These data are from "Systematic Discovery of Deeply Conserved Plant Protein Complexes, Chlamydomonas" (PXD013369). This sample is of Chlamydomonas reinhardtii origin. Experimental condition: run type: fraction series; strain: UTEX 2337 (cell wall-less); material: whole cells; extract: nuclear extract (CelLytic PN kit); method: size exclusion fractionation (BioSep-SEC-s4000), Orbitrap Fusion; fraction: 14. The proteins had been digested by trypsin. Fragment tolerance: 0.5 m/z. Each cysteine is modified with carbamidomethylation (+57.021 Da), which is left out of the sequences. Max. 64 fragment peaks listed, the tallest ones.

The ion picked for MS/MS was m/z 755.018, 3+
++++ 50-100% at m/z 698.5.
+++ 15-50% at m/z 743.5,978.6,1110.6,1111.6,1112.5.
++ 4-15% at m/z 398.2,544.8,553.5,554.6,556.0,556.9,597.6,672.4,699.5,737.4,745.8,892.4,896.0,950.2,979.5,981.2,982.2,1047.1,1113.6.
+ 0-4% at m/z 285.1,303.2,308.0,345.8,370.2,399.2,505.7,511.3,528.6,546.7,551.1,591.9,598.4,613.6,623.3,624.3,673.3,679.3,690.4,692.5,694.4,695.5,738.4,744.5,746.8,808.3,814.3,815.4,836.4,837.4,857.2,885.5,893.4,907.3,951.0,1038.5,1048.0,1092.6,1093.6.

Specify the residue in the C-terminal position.
Arginine (R).

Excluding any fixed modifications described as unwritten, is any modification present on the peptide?
No modification to report.

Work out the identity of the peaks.
y3+ = 303.2, b3+ = 308.0, b7+ = 679.3, y7+ = 690.4, y20+++ = 698.5, b8+ = 808.3, y9+ = 892.4, y9+ M+1 = 893.4, b9+ = 907.3, y19++ = 978.6, y20++ = 1047.1

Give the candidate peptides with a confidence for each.
AVHGDAQEVMLGYSDSGKDAGR, probability 99%

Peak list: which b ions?
b3, b7, b8 and b9.

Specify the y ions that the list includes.
y3, y7, y9, y19 and y20.

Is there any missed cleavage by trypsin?
It contains 1, located after K18.